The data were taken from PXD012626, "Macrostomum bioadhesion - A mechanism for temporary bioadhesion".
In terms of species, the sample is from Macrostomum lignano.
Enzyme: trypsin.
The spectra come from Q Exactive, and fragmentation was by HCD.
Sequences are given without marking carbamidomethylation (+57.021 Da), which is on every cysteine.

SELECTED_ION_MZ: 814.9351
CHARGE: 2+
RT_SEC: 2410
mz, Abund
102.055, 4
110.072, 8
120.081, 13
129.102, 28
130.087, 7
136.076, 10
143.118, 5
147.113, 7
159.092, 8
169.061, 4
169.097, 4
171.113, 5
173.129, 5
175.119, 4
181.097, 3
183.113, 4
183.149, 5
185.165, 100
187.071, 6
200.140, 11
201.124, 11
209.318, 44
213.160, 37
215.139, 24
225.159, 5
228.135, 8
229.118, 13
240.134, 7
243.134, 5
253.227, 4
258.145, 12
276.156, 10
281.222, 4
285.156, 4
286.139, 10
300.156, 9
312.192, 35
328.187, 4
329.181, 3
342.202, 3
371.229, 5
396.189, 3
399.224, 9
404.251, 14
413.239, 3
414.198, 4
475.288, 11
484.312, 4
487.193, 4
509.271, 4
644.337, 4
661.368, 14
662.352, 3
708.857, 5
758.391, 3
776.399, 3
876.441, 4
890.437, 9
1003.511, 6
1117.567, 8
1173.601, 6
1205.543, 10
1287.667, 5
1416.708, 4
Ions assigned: 147.11 [y1 +K]; 276.16 [y2 +E]; 404.25 [y3 +K]; 475.29 [y4 +A]; 661.37 [y5 +W]; 776.40 [y6 +D]; 890.44 [y7 +N]; 1003.51 [y8 +L]; 1117.57 [y9 +N]; 1287.67 [y11 +GL]; 644.34 [y11^2]; 1416.71 [y12 +E]; 708.86 [y12^2]; 758.39 [y13^2 +V]; 213.16 [b2 +IV]; 342.20 [b3 +E]; 399.22 [b4 +G]; 129.10 [y1-18]; 130.09 [y1-17]; 258.15 [y2-18]; 185.17 [a2]; 371.23 [a4]; 143.12 [int. GL-28]; 169.06 [int. EG-18]; 171.11 [int. GL]; 187.07 [int. EG]; 200.14 [int. AK]; 201.12 [int. VE-28]; 228.14 [int. LN]; 229.12 [int. VE]; 285.16 [int. GLN]; 286.14 [int. VEG]; 300.16 [int. EGL]; 329.18 [int. AKE]; 414.20 [int. EGLN]; 487.19 [int. NDWA]; 102.06 [immonium E]; 159.09 [immonium W]
Assignment: IVEGLNLNDWAKEK, near certain, 99%
Calculated mass: 1627.8570 Da
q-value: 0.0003